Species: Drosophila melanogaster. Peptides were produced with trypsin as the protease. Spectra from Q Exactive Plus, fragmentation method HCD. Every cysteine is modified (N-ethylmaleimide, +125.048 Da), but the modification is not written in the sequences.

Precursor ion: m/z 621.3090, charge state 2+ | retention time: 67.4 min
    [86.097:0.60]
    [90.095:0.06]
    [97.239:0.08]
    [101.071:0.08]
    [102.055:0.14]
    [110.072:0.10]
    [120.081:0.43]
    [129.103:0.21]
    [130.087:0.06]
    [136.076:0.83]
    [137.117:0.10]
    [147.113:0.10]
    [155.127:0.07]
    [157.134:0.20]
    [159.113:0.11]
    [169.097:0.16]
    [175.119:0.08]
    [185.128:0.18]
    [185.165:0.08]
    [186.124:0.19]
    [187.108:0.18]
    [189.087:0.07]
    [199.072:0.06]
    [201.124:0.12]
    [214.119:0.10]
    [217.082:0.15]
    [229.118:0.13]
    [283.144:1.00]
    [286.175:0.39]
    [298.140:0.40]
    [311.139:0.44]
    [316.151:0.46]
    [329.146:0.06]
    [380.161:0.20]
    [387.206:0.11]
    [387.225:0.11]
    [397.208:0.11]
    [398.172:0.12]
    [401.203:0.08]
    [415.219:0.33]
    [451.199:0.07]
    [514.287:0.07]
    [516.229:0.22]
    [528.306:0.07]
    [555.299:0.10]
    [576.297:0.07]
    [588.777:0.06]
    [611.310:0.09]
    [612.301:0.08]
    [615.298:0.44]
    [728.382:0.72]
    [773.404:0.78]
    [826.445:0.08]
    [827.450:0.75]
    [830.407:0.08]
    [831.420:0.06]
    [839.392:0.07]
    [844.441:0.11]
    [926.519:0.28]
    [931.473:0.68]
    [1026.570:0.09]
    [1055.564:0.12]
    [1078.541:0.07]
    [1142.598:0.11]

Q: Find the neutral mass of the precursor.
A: With 1.00728 as the proton mass, (m/z − 1.00728) × 2 = 1240.603 Da.

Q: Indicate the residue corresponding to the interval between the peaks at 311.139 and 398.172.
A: The two peaks differ by 87.033; this matches serine (S), residue mass 87.032.

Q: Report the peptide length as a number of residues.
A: A total of 11 residues.

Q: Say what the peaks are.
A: 147.113 y1 +K, 773.404 y7, 387.206 y7^2, 844.441 y8 +A, 931.473 y9 +S, 1078.541 y10 +F, 311.139 b2 +YF, 398.172 b3 +S, 129.103 y1-18, 130.087 y1-17, 380.161 b3-18, 451.199 b4-18, 283.144 a2, 612.301 precursor-18^2, 169.097 internal AP, 401.203 internal GTEL, 86.097 Imm-L/I, 102.055 Imm-E, 120.081 Imm-F, 136.076 Imm-Y

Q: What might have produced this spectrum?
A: YFSAPGTELEK - 0.99